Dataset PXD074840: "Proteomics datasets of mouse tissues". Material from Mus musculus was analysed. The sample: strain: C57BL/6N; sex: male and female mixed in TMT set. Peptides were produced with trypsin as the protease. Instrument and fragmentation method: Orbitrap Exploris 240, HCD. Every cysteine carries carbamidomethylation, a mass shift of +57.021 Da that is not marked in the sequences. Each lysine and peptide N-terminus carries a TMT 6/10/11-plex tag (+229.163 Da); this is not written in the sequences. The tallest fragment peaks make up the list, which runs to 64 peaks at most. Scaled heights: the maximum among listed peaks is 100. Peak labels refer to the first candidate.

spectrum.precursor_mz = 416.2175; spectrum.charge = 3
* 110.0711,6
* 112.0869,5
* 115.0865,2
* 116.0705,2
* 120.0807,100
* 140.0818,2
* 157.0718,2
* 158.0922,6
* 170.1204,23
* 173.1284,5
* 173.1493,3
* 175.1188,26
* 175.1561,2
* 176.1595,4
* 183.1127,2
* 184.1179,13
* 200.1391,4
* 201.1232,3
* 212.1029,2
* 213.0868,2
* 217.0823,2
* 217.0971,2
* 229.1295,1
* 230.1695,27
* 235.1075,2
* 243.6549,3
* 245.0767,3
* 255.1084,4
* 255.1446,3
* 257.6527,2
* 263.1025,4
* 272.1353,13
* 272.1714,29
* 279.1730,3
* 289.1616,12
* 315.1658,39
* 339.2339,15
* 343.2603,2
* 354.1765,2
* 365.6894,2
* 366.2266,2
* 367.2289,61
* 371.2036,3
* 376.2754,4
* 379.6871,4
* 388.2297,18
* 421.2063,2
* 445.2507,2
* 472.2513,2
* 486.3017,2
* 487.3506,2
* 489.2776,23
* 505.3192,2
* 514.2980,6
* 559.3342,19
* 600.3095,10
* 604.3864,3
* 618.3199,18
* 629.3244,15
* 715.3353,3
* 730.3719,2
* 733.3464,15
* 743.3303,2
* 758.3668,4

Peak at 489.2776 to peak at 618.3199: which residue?
Observed difference: 129.0423. Matching residue: glutamate (E). Residue mass: 129.0426.

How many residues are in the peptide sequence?
8 residues.

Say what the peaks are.
175.1188 = y1, 289.1616 = y2, 388.2297 = y3, 489.2776 = y4, 618.3199 = y5, 733.3464 = y6, 367.2289 = b1, 184.1179 = b1++, 514.2980 = b2, 257.6527 = b2++, 629.3244 = b3, 315.1658 = b3++, 758.3668 = b4, 379.6871 = b4++, 158.0922 = y1-NH3, 272.1353 = y2-NH3, 371.2036 = y3-NH3, 472.2513 = y4-NH3, 600.3095 = y5-H2O, 715.3353 = y6-H2O, 421.2063 = b5-H2O++, 339.2339 = a1, 486.3017 = a2, 730.3719 = a4, 173.1284 = internal TV-CO, 183.1127 = internal TV-H2O, 201.1232 = internal TV, 217.0823 = internal DE-CO, 235.1075 = internal FD-CO, 245.0767 = internal DE, 263.1025 = internal FD, 110.0711 = immonium H, 112.0869 = immonium R-NH3, 120.0807 = immonium F, 230.1695 = intact tag

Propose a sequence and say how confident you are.
* HFDETVNR - confident

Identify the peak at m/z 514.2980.
The ion observed at m/z 514.2980 is b2. It represents the first 2 residues (HF), charge 1+.

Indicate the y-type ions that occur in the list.
y1, y2, y3, y4, y5 and y6.

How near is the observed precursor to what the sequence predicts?
The error is +0.1 ppm, given a calculated m/z of 416.2174.